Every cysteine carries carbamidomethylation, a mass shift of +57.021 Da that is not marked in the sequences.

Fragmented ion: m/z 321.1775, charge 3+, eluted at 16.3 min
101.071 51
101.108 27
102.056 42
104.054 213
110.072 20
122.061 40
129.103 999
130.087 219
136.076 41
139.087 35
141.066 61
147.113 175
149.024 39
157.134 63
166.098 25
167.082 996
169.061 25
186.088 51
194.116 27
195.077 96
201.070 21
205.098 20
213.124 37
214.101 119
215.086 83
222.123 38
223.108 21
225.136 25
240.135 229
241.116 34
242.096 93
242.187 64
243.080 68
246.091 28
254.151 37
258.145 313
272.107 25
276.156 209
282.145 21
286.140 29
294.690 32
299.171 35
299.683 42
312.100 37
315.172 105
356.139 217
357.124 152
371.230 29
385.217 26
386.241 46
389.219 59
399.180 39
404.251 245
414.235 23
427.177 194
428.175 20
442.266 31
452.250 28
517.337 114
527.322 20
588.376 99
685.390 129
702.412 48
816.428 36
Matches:
- QMNALKEK [99%]
PTMs: none | Elemental formula: C40H72N12O13S | Calculated monoisotopic mass: 960.5063 Da | Intensity explained: 62% | Observed mass: 960.511 Da | Residues whose order the peaks leave open: Q1-M2
Assignments:
- 147.113: y1
- 276.156: y2
- 404.251: y3
- 517.337: y4
- 588.376: y5
- 294.690: y5(2+)
- 702.412: y6
- 129.103: y1-18
- 130.087: y1-17
- 258.145: y2-18
- 386.241: y3-18
- 194.116: y3-17(2+)
- 685.390: y6-17
- 816.428: y7-17
- 242.096: b2-18
- 243.080: b2-17
- 356.139: b3-18
- 357.124: b3-17
- 427.177: b4-18
- 101.071: a1
- 315.172: precursor-18(3+)
- 186.088: int. NA
- 242.187: int. LK
- 246.091: int. MN
- 299.171: int. NAL
- 371.230: int. LKE
- 442.266: int. ALKE
- 101.108: immonium K
- 102.056: immonium E
- 104.054: immonium M

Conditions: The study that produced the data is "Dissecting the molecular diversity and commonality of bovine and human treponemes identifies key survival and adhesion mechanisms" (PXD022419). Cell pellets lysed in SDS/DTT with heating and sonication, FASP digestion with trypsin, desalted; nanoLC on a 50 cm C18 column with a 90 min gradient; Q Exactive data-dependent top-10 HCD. Conditions of this sample: material: cell pellet. enzyme=trypsin. Source instrument: Q Exactive.